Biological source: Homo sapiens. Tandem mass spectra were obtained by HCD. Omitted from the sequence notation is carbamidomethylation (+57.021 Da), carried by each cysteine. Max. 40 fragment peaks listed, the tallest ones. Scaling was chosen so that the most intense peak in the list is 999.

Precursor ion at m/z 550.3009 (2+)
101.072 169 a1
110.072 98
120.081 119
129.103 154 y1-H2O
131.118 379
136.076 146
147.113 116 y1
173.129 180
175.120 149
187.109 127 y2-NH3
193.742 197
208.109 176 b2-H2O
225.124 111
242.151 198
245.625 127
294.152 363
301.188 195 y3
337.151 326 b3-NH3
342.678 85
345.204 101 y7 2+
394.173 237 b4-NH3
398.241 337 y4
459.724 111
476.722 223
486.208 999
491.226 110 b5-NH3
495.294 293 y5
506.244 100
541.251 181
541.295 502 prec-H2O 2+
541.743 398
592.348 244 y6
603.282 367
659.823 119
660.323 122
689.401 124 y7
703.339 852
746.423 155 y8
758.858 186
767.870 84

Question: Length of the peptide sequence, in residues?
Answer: Peptide length = 11 residues.

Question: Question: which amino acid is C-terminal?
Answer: K = lysine.

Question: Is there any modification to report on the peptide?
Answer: No modifications to list.

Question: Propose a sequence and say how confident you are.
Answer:
* QPQGPPPPPGK	0.99

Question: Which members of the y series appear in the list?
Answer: y1, y3, y4, y5, y6, y7 and y8.